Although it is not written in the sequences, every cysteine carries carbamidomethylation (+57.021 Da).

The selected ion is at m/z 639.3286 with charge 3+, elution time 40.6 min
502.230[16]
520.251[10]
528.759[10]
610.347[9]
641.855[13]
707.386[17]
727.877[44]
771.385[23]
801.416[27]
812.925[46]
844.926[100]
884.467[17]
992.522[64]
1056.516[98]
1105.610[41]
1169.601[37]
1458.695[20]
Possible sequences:
- NISFGDLLGDLGKTM(+15.99)YR, 0.99
Modifications: oxidation on M15
Elemental formula: C84H134N22O27S
Calculated mass: 1914.9509 Da
Precursor mass error: +6.8 ppm
Bond coverage: 8 of 16
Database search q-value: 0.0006
Peak annotations:
mz,ion
502.23,b5-NH3
520.25,y9-NH3^2
528.76,y9^2
641.86,y11^2
707.39,b14-H2O^2
727.88,y13^2
771.39,y6
801.42,y14^2
812.93,y15-CH4SO^2
844.93,y15^2
884.47,y7
992.52,y9-CH4SO
1056.52,y9
1105.61,y10-CH4SO
1169.60,y10

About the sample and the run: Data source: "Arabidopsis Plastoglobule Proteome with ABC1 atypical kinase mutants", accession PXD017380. The sample originates from Arabidopsis thaliana. Sample conditions: strain: Col-0; time: 2.5 weeks growth; medium: soil, 16 hour photoperiod. Enzyme used for proteolysis: trypsin. The instrument in this experiment was Q Exactive.